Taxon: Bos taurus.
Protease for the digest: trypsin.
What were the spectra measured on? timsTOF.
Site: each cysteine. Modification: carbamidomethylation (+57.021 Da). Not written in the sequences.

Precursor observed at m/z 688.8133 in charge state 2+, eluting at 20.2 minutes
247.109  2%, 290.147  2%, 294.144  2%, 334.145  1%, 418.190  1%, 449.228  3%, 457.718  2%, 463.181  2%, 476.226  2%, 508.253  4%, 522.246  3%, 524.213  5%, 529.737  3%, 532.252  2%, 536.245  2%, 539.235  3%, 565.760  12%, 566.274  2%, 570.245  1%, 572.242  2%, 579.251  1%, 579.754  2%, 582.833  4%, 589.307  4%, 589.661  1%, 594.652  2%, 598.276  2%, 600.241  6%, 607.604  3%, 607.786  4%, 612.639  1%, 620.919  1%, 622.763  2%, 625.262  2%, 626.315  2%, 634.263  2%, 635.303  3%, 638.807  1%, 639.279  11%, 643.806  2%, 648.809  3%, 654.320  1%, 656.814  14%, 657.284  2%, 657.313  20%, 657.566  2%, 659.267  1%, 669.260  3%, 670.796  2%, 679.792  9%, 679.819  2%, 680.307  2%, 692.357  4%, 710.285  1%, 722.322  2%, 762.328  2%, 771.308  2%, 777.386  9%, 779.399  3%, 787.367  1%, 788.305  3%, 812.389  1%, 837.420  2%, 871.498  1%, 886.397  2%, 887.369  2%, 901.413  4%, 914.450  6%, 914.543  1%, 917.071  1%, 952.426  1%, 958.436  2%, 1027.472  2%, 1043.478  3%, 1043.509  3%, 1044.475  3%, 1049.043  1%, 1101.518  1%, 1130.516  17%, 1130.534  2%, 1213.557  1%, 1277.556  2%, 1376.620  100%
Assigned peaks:
- 290.147: y2 +DR
- 476.226: y3 +W
- 589.307: y4 +L
- 777.386: y6 +ST
- 914.450: y7 +H
- 1043.478: y8 +E
- 522.246: y8^2
- 1130.516: y9 +S
- 565.760: y9^2
- 1277.556: y10 +M[Oxidation]
- 639.279: y10^2
- 247.109: b2 +VM[Oxidation]
- 334.145: b3 +S
- 463.181: b4 +E
- 600.241: b5 +H
- 901.413: b8 +STL
- 1213.557: y10-CH4SO
- 536.245: b5-CH4SO
- 669.260: b6-H2O
- 656.814: parent-CH4SO^2
- 679.819: parent-H2O^2
- 680.307: parent-NH3^2
- 1376.620: parent
- 657.313: parent-CH4SO^2 iso1
- 1044.475: y8 iso1
Rank 1: VM[Oxidation]SEHSTLWDR
Match confidence: very strong
PTMs: oxidation on M2 | Theoretical neutral mass: 1375.6190 Da | Intensity explained: 65% | Bond coverage: 8 of 10 | Protein match: NLR family pyrin domain containing 8 (NLRP8, E1BL33) | Position in protein: 159-169 | Organism: Bos taurus | Residues whose order the peaks leave open: S6-T7, D10-R11